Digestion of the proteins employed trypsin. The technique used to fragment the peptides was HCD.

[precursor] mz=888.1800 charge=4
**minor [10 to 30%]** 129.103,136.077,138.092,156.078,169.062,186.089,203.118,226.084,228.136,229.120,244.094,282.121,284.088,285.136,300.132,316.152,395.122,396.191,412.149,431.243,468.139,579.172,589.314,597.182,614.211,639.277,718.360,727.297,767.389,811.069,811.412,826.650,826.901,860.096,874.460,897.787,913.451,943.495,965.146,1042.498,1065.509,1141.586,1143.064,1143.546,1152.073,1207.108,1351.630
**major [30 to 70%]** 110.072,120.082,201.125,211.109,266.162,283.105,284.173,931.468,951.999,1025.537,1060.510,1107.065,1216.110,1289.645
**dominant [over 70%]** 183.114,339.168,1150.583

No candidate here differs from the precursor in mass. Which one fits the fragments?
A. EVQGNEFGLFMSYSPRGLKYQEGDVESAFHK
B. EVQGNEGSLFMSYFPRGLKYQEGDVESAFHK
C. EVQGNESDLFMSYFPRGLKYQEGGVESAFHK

Option C, EVQGNESDLFMSYFPRGLKYQEGGVESAFHK.

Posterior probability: 0.99
Assignments: 110.072: imm(H), 120.082: imm(F), 129.103: y1-H2O, 136.077: imm(Y), 186.089: internal QG, 201.125: a2, 211.109: b2-H2O, 226.084: internal NE-H2O, 228.136: internal VQ, 229.120: b2, 244.094: internal NE, 266.162: y2-H2O, 284.173: y2, 285.136: internal FH, 300.132: internal QGN, 316.152: internal SDL, 339.168: b3-H2O, 396.191: b4-H2O, 431.243: y3, 589.314: y5, 639.277: b6-H2O, 718.360: y6, 727.297: b7-NH3, 767.389: y20+++, 811.069: y21+++, 860.096: y22+++, 874.460: y8, 897.787: y23+++, 913.451: y9-H2O, 931.468: y9, 943.495: y17-NH3++, 951.999: y17++, 965.146: y25+++, 1025.537: y18++, 1042.498: y10-H2O, 1060.510: y10, 1107.065: y19++, 1141.586: y20-H2O++, 1150.583: y20++, 1207.108: y21-H2O++, 1216.110: y21++, 1289.645: y22++, 1351.630: y12